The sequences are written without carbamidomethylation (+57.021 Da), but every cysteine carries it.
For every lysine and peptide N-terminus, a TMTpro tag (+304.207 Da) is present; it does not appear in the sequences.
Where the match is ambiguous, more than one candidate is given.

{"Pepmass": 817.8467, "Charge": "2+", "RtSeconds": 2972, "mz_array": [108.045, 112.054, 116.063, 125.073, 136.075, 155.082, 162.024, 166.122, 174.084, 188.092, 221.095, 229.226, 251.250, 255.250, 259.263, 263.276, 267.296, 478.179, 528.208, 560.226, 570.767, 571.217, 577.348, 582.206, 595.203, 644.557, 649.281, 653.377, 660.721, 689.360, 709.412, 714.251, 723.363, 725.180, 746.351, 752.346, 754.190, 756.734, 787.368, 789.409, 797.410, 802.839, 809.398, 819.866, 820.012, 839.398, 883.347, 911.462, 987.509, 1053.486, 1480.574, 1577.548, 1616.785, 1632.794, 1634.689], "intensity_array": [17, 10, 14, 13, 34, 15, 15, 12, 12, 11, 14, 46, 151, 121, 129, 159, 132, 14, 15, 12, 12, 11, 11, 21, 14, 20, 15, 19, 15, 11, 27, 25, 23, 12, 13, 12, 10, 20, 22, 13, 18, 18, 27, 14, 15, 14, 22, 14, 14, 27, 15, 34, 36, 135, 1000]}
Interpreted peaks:
ion	m/z
y4	582.206
y7	883.347
b4	752.346
b5	839.398
b7	1053.486
prec	1634.689
Suggested sequence: NSMDSVDSCCR (prob. 0.90)
Theoretical neutral mass: 1633.6819 Da; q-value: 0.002; Residues whose order the peaks leave open: N1-D4, V6-D7, S8-R11

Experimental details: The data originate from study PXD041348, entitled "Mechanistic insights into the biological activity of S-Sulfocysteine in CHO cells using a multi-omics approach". The sample was taken from Cricetulus griseus. The peptides come from proteins digested with trypsin. The instrument in this experiment was timsTOF Pro.